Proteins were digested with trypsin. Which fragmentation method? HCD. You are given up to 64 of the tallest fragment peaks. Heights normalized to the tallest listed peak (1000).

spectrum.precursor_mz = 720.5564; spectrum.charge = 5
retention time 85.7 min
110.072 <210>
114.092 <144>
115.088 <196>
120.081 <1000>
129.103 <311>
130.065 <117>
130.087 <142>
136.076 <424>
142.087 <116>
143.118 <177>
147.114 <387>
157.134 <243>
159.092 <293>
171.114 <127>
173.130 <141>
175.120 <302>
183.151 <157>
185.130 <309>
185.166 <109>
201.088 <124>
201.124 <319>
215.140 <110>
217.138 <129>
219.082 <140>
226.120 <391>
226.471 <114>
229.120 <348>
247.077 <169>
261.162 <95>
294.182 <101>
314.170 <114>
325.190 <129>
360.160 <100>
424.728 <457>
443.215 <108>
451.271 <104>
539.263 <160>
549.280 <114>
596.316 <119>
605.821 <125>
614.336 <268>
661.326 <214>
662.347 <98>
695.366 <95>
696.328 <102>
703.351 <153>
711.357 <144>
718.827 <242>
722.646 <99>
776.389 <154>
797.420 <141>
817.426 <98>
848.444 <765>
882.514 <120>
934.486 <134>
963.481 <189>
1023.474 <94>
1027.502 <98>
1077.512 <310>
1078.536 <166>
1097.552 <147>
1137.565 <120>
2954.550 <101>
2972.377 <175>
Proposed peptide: LAEEFGPTWAMEHIIPQVLDMINDPHYLYR
Match confidence: very likely
Mods: none | Molecular formula: C166H244N40O46S2 | Calculated mass: 3597.7425 Da | Mass error: +0.9 ppm | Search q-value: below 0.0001 | Precursor neutral mass: 3597.746 Da
Peak identities:
120.08	Imm-F
848.44	y6
424.73	y6²⁺
136.08	Imm-Y
226.12	int. PQ
229.12	int. LD
201.12	int. LD-CO
1077.51	y8
185.13	b2
175.12	y1
159.09	Imm-W
614.34	y4
157.13	a2
718.83	y11²⁺
661.33	y10²⁺
110.07	Imm-H
963.48	y7
247.08	int. DM
539.26	y8²⁺
219.08	int. DM-CO
325.19	int. PQV
201.09	int. AE
314.17	b3
443.22	b4
451.27	y3
360.16	int. LDM